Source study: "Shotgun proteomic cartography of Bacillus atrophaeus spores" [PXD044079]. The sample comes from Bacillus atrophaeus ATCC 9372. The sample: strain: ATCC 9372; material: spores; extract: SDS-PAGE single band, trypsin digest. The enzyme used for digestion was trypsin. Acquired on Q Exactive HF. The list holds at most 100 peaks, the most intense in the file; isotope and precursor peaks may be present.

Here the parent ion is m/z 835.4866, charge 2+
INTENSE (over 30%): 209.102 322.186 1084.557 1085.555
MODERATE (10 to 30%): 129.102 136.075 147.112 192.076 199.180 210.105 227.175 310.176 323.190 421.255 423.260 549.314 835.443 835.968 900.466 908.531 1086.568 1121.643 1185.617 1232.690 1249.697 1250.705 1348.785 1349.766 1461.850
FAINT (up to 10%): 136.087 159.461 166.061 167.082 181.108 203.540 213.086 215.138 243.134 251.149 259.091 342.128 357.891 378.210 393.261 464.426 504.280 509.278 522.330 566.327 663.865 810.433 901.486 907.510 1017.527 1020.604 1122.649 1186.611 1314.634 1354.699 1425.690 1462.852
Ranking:
1. AHLVQTIGNTIVLYK (prob. 99%)
Mods: none; Monoisotopic mass: 1668.9563 Da; Intensity explained: 56%; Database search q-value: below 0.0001
Peak identities:
147.112: y1
310.176: y2
423.260: y3
522.330: y4
907.510: y8
1020.604: y9
1121.643: y10
1249.697: y11
1348.785: y12
1461.850: y13
209.102: b2
322.186: b3
421.255: b4
549.314: b5
129.102: y1-H2O
1232.690: y11-NH3
1017.527: b10-H2O
509.278: b10-H2O++
181.108: a2
393.261: a4
215.138: int TI
251.149: int HL
136.075: imm(Y)
210.105: b2 13C
323.190: b3 13C
1122.649: y10 13C
1250.705: y11 13C
1462.852: y13 13C